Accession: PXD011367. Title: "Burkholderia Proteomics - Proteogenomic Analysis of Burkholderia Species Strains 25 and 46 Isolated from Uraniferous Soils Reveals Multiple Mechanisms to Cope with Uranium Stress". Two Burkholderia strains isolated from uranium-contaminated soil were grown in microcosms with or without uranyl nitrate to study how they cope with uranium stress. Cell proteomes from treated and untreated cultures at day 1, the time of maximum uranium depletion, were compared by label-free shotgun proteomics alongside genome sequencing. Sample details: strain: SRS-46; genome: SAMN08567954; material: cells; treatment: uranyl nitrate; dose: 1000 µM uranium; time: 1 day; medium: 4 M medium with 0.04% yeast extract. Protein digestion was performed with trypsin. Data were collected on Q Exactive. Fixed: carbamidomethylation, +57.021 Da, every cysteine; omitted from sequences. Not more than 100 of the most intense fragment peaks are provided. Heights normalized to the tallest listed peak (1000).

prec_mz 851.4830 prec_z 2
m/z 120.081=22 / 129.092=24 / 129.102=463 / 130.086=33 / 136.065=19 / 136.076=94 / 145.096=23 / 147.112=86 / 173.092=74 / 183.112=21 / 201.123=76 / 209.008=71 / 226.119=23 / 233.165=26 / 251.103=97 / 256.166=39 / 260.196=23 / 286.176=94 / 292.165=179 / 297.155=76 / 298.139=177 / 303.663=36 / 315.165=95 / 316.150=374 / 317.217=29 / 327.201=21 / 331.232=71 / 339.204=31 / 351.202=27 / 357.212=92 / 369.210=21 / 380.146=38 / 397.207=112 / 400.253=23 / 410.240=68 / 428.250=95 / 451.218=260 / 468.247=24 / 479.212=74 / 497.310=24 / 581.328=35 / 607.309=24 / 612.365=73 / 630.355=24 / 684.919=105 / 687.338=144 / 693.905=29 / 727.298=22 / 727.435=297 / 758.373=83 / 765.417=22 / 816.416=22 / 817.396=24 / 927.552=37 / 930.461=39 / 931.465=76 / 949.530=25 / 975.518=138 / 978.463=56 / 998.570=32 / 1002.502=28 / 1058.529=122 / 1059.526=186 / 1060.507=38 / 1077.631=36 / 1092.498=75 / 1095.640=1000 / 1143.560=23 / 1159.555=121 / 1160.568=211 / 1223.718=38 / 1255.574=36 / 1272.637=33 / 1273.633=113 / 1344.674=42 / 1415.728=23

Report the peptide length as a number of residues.
16 amino acid residues.

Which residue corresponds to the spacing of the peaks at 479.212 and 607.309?
Here the gap is 128.097, a match for lysine (K) with its residue mass of 128.095.

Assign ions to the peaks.
mz,ion
147.112,y1+ +K
260.196,y2+ +I
331.232,y3+ +A
727.435,y7+
927.552,y9+ +TV
1095.640,y11+ +PA
1223.718,y12+ +K
612.365,y12++
693.905,y13++ +Y
201.123,b2+ +VT
316.150,b3+ +D
479.212,b4+ +Y
607.309,b5+ +K
975.518,b9+
129.102,y1-H2O+
130.086,y1-NH3+
428.250,y4-H2O+
1077.631,y11-H2O+
183.112,b2-H2O+
298.139,b3-H2O+
687.338,b6-NH3+
758.373,b7-NH3+
451.218,a4+
145.096,internal AT-CO
173.092,internal AT
292.165,internal YK
369.210,internal PATV
380.146,internal TDY
397.207,internal PALD
468.247,internal PALDA
581.328,internal PALDAI
136.076,imm(Y)

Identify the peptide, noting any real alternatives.
VTDYKPATVPALDAIK
Confidence: 90%

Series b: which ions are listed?
b2, b3, b4, b5 and b9.

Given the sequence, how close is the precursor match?
The calculated m/z is 851.4747, so the error is +9.7 ppm.